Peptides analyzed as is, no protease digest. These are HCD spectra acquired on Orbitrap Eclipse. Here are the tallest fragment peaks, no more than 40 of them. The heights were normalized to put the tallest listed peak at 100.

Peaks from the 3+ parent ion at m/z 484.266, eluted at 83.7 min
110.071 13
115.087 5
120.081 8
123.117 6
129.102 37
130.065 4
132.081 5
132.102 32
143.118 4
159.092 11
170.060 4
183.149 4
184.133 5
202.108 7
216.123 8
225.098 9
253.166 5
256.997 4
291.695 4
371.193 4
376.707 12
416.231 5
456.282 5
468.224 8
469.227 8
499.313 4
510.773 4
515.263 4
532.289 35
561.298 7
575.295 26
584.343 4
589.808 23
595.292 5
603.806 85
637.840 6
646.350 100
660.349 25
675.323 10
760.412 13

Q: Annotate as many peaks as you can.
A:
  132.10 y1
  532.29 b4
  660.35 b5
  510.77 b8²⁺
  575.30 b9²⁺
  603.81 b10²⁺
  253.17 b2-NH3
  515.26 b4-NH3
  595.29 b10-NH3²⁺
  120.08 imm(F)

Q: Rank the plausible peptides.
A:
  RLFDQRFGEGLL (99%)

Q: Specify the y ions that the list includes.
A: y1.

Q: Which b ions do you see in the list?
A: b4, b5, b8, b9 and b10.